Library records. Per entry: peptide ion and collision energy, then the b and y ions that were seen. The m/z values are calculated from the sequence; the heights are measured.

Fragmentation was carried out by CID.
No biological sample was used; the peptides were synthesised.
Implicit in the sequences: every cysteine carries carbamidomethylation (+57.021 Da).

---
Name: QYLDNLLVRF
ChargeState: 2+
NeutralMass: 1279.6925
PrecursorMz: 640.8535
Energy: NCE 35
productMz: [292.1292, 322.1874, 405.2133, 421.2558, 495.2926, 534.3398, 558.3140, 647.4239, 747.3672, 761.4669, 876.4938, 959.5197, 989.5778]
y: [11, 100, 11, 56, 6, 72, 78, 17, 6, 33, 33, 11, 33]
label: ["b2", "y2", "b3", "y3", "y8++", "y4", "b9++", "y5", "b6", "y6", "y7", "b8", "y8"]

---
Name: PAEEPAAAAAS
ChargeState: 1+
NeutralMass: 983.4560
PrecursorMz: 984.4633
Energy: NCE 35
productMz: [298.1397, 427.1823, 524.2351, 595.2722, 666.3093, 737.3464, 808.3835, 879.4207]
y: [2, 12, 5, 5, 14, 44, 71, 100]
label: ["b3", "b4", "b5", "b6", "b7", "b8", "b9", "b10"]

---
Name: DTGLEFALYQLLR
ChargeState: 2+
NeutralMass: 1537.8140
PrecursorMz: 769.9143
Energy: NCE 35
productMz: [274.1034, 288.2030, 387.1874, 401.2871, 403.2502, 438.7687, 512.3029, 516.2300, 529.3456, 633.3663, 661.8770, 663.2985, 692.4090, 712.4008, 734.3356, 805.4930, 847.4196, 876.5302, 1010.4829, 1023.5986, 1138.5415, 1152.6411, 1251.6256, 1265.7252, 1322.7467, 1364.7096]
y: [8, 30, 3, 30, 3, 7, 3, 13, 59, 25, 4, 30, 100, 9, 61, 68, 60, 59, 45, 61, 20, 43, 47, 2, 4, 43]
label: ["b3", "y2", "b4", "y3", "y6++", "y7++", "y8++", "b5", "y4", "y10++", "y11++", "b6", "y5", "y12++", "b7", "y6", "b8", "y7", "b9", "y8", "b10", "y9", "b11", "y10", "y11", "b12"]

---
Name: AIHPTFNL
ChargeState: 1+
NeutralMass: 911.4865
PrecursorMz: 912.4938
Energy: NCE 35
productMz: [322.1874, 393.2133, 494.2609, 520.2878, 591.3137, 667.3562, 728.3726, 781.3992]
y: [16, 3, 2, 6, 100, 19, 31, 30]
label: ["b3", "y3", "y4", "b5", "y5", "b6", "y6", "b7"]